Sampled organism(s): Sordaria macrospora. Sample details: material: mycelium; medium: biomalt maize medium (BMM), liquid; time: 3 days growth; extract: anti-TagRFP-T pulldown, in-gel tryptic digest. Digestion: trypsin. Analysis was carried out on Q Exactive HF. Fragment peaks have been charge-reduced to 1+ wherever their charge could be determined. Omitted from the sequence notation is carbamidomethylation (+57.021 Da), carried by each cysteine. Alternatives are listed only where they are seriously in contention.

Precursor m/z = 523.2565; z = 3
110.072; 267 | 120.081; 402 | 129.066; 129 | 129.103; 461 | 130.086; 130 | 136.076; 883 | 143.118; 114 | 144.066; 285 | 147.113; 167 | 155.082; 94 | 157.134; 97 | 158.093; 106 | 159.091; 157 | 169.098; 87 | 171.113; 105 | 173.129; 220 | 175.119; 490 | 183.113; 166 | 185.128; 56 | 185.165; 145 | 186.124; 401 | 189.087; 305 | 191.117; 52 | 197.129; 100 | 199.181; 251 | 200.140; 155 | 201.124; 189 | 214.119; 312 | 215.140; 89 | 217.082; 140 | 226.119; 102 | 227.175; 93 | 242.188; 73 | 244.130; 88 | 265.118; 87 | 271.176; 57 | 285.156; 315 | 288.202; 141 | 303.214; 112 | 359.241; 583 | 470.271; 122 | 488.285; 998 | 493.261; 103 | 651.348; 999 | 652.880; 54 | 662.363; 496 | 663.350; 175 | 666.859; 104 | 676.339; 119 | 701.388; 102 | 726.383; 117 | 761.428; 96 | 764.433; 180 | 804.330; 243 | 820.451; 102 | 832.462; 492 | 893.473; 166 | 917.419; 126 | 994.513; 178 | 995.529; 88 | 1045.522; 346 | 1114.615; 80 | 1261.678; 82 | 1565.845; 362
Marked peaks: 651.35: y5, 488.29: y4, 136.08: Y immonium, 359.24: y3, 175.12: y1, 189.09: a2, 804.33: b7, 764.43: y6, 994.51: y8, 893.47: y7, 288.20: y2, 217.08: b2, 917.42: b8, 470.27: y4-H2O, 676.34: y11++, 158.09: y1-NH3, 157.13: int AL-CO, 244.13: int DK, 271.18: y2-NH3, 185.13: int AL
Top candidate: DTNDKTELYEALR, probability 99%
Modifications: none
Chemical formula: C66H106N18O26
Theoretical neutral mass: 1566.7526 Da
Mass error: -3.1 ppm
Bonds covered: 9 of 12
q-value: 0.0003
Precursor neutral mass: 1566.748 Da
Order not fixed by the main ion series: D1-T2, N3-K5